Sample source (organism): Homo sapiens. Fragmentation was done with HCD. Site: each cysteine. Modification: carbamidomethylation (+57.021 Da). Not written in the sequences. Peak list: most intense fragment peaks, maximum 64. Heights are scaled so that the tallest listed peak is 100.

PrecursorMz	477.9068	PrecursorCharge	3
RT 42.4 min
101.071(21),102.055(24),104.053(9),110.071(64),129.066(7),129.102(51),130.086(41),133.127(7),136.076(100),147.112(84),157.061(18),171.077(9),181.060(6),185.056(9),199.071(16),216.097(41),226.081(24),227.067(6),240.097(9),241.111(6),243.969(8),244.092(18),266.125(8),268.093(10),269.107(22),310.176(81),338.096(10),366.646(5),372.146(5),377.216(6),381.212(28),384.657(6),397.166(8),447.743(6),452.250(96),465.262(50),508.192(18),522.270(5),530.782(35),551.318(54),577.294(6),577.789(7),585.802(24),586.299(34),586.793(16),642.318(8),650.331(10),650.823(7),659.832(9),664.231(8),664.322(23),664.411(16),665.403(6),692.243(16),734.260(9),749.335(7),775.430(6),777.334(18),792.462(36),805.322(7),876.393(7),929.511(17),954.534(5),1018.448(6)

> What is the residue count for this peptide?
Number of residues: 12.

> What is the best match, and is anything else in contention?
NEQMHQLVAAYK
Reliability: confident, 99%

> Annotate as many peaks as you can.
y1 (147.112); y2 (310.176); y3 (381.212); y4 (452.250); y5 (551.318); y7 (792.462); y8 (929.511); y8++ (465.262); y9++ (530.782); b2 (244.092); b6++ (384.657); y1-H2O (129.102); y1-NH3 (130.086); y7-NH3 (775.430); y9-NH3++ (522.270); y10-NH3++ (586.299); y11-H2O++ (650.331); y11-NH3++ (650.823); b2-H2O (226.081); b2-NH3 (227.067); a2 (216.097); internal MH-CO (241.111); internal HQ (266.125); internal MH (269.107); internal QMH (397.166); Q immonium (101.071); E immonium (102.055); M immonium (104.053); H immonium (110.071); Y immonium (136.076)